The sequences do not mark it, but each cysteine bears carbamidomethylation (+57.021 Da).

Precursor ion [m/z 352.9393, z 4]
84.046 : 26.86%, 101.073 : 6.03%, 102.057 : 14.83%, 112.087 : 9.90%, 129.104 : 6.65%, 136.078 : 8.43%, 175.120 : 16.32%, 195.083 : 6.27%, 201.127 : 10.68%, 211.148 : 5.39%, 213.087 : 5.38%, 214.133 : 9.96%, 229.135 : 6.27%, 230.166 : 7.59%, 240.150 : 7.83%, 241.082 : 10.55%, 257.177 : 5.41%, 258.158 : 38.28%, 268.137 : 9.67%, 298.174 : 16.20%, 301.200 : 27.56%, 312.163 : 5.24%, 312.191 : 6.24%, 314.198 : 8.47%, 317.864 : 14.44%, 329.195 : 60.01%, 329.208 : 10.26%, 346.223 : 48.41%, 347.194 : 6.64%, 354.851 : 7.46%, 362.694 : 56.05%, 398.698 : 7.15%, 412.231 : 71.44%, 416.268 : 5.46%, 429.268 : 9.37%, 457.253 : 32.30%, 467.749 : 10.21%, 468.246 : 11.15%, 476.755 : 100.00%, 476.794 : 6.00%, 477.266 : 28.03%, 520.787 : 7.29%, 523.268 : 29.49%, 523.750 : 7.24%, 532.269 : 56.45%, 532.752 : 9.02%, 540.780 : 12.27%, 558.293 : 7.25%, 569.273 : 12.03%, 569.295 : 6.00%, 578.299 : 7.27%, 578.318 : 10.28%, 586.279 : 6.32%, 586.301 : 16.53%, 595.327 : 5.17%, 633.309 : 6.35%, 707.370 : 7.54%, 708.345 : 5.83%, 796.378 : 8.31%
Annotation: {"84.046": "immonium E-18", "101.073": "immonium Q", "102.057": "immonium E", "112.087": "immonium R-17", "136.078": "immonium Y", "175.120": "y1", "229.135": "b4(2+)", "230.166": "a2", "240.150": "b2-18", "258.158": "b2", "298.174": "y4(2+)", "301.200": "a3", "312.163": "b3-17", "314.198": "y2-17", "329.195": "b3", "362.694": "y5(2+)", "398.698": "b7-18(2+)", "412.231": "y6(2+)", "457.253": "b4", "467.749": "y7-18(2+)", "468.246": "y7-17(2+)", "476.755": "y7(2+)", "477.266": "y3-17", "532.269": "y8-17(2+)", "540.780": "y8(2+)", "569.273": "b5-17", "578.299": "y4-17", "586.301": "b5", "595.327": "y4"}
First choice: RTAQEVETYRR (confidence 0.99)
Modifications: none
Calculated monoisotopic mass: 1407.7219 Da
Mass error: +4.4 ppm
Explained intensity: 70%
Bonds covered: 7 of 10
Protein's organism: Homo sapiens
Residues whose order the peaks leave open: R1-T2, T8-R10

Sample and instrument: Taxon: Homo sapiens. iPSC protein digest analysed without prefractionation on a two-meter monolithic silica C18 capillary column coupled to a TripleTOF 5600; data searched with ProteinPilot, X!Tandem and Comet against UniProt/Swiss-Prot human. The sample: strain: 414C2 induced pluripotent stem cell line; material: cells. Proteins were digested with trypsin. Acquisition instrument: TripleTOF 5600.